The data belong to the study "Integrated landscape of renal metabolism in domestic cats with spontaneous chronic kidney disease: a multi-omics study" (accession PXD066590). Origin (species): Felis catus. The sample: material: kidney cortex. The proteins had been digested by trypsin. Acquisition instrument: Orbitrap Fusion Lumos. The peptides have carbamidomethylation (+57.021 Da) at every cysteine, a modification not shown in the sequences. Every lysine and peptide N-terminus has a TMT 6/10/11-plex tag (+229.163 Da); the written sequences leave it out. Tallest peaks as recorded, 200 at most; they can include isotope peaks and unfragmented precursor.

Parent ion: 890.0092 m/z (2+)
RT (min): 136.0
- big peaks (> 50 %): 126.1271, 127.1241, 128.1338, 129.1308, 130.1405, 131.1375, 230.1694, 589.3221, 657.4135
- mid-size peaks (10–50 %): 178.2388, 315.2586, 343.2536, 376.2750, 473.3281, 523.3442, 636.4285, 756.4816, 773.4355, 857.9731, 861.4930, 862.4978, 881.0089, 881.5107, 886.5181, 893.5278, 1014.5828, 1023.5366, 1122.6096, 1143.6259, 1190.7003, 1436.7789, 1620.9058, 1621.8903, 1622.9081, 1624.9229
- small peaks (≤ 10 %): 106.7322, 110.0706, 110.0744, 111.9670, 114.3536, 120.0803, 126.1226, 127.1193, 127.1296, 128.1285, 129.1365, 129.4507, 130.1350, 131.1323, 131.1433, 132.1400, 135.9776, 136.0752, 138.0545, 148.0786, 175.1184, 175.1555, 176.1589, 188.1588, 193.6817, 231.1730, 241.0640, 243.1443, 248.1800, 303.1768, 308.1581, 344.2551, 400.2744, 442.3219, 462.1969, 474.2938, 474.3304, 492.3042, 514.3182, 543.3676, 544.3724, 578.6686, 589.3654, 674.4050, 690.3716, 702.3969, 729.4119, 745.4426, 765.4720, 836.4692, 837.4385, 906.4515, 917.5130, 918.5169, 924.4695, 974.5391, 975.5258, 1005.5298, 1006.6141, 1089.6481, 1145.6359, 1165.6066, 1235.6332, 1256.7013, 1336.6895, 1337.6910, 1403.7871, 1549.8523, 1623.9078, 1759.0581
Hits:
1. IMN[+0.9840]TFSVVPSPK - confident, 99%
PTMs: deamidation on N3
Theoretical neutral mass: 1778.0054 Da
Precursor mass error: -0.9 ppm
Share of listed intensity explained: 67%
Cleavages seen: 10 of 11
Observed mass: 1778.004 Da
Residues whose order the peaks leave open: P9-S10
Annotation: 120.0803 imm. F | 126.1226 tag reporter | 126.1271 tag reporter | 127.1193 tag reporter | 127.1241 tag reporter | 127.1296 tag reporter | 128.1285 tag reporter | 128.1338 tag reporter | 129.1308 tag reporter | 129.1365 tag reporter | 130.1350 tag reporter | 130.1405 tag reporter | 131.1323 tag reporter | 131.1375 tag reporter | 131.1433 tag reporter | 132.1400 tag reporter+i | 230.1694 whole tag | 231.1730 whole tag+i | 315.2586 a1 | 343.2536 b1 | 344.2551 b1+i | 376.2750 y1 | 473.3281 y2 | 474.2938 b2 | 474.3304 y2+i | 589.3221 b3 | 657.4135 y4 | 690.3716 b4 | 756.4816 y5 | 837.4385 b5 | 881.0089 p-H2O^2 | 881.5107 p-H2O^2+i | 906.4515 b6-H2O | 924.4695 b6 | 1005.5298 b7-H2O | 1023.5366 b7 | 1089.6481 y8 | 1122.6096 b8 | 1190.7003 y9 | 1436.7789 y11